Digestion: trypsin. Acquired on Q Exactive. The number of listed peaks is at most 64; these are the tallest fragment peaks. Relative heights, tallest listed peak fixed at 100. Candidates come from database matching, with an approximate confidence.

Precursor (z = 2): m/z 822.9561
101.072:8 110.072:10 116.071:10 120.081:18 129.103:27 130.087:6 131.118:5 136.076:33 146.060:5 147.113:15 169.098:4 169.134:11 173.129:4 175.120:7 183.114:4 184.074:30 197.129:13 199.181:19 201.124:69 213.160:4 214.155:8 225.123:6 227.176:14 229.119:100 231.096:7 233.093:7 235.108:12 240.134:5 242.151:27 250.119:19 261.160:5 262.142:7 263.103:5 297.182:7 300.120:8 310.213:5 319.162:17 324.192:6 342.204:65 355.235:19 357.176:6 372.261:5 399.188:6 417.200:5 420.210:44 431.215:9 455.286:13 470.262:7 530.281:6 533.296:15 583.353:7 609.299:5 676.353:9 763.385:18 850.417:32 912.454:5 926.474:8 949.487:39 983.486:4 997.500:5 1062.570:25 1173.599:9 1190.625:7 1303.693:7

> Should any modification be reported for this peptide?
Yes (methylation on E10).

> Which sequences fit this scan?
DIILQIVSSE[Methyl]ITGDK [0.90]

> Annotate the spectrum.
imm Q: 101.07
y1-H2O: 129.10
y1-NH3: 130.09
y1: 147.11
internal II-CO: 199.18
a2: 201.12
internal IV: 213.16
internal LQ-CO: 214.16
internal II: 227.18
b2: 229.12
internal SE[Methyl]: 231.10
internal LQ: 242.15
y2: 262.14
y3: 319.16
b3-H2O: 324.19
b3: 342.20
internal ILQ: 355.24
y8-NH3++: 417.20
y4: 420.21
internal SSE[Methyl]I: 431.22
b4: 455.29
y5: 533.30
y6: 676.35
y7: 763.39
y8: 850.42
y9: 949.49
y10: 1062.57
y11-NH3: 1173.60
y11: 1190.63

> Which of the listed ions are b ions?
b2, b3 and b4.

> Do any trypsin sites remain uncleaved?
The peptide contains none.

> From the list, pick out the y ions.
y1, y2, y3, y4, y5, y6, y7, y8, y9, y10 and y11.